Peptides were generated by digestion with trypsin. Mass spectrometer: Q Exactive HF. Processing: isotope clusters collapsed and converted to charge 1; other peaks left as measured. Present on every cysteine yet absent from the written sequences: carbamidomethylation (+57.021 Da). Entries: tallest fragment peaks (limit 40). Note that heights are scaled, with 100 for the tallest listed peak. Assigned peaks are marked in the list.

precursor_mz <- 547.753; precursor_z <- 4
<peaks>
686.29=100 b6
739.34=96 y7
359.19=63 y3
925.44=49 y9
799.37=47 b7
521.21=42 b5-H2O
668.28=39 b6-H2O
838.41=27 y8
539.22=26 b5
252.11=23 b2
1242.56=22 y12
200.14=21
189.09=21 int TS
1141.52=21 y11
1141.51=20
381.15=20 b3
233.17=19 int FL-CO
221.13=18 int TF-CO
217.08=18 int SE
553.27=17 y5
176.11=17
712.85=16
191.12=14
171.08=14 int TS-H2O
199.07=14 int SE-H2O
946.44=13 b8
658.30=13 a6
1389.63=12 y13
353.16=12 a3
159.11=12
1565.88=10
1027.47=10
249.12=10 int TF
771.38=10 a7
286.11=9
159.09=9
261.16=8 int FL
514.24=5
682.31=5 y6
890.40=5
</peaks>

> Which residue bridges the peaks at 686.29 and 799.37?
Gap 113.08: leucine or isoleucine (L/I), residue mass 113.08.

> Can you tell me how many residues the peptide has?
Residues: 20.

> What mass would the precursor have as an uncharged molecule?
Using (m/z − 1.00728) × 4, the mass is 2186.983 Da.

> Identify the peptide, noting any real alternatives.
- HNEGTFLFTSESVGEGHPDK (confidence 0.99)

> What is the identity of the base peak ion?
The peak at m/z 686.29 belongs to b6, i.e. the first 6 residues (HNEGTF), charge 1+.

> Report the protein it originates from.
S-adenosylmethionine synthase (VDGE_03272, A0A444RY69), residues 73 to 92; it is shared, with other genes numbering 1.